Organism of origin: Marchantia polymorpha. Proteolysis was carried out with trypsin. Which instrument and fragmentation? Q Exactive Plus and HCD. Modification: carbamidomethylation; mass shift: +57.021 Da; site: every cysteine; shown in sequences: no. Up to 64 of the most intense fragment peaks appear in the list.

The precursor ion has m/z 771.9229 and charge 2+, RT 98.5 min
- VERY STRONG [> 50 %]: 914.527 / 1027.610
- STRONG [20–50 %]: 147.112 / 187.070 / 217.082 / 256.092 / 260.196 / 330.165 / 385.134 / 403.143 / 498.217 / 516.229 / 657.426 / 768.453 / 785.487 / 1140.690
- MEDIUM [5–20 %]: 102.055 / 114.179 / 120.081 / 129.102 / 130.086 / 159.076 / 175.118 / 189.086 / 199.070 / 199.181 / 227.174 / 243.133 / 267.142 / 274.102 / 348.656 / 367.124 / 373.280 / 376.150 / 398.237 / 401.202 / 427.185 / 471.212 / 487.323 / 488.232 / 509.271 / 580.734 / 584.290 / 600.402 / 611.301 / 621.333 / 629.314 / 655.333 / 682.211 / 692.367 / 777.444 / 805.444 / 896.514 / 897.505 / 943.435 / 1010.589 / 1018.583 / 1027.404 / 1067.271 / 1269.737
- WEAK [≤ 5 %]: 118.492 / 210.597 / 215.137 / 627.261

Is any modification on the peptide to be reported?
None to report.

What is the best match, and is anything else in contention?
DASELIEQGLNLLK - secure

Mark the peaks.
102.055 -> E immonium, 129.102 -> y1-H2O+, 130.086 -> y1-NH3+, 147.112 -> y1+, 159.076 -> a2+, 187.070 -> b2+, 189.086 -> SE-CO internal, 199.070 -> SE-H2O internal, 199.181 -> LI-CO internal, 215.137 -> EL-CO internal, 217.082 -> SE internal, 227.174 -> LI internal, 243.133 -> EL internal, 256.092 -> b3-H2O+, 260.196 -> y2+, 274.102 -> b3+, 330.165 -> SEL internal, 373.280 -> y3+, 385.134 -> b4-H2O+, 398.237 -> GLNL internal, 401.202 -> ASEL internal, 403.143 -> b4+, 487.323 -> y4+, 488.232 -> a5+, 498.217 -> b5-H2O+, 516.229 -> b5+, 600.402 -> y5+, 611.301 -> b6-H2O+, 629.314 -> b6+, 657.426 -> y6+, 768.453 -> y7-NH3+, 785.487 -> y7+, 896.514 -> y8-H2O+, 897.505 -> y8-NH3+, 914.527 -> y8+, 943.435 -> b9+, 1010.589 -> y9-NH3+, 1027.610 -> y9+, 1140.690 -> y10+, 1269.737 -> y11+

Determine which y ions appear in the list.
y1, y2, y3, y4, y5, y6, y7, y8, y9, y10 and y11.

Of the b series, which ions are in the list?
b2, b3, b4, b5, b6 and b9.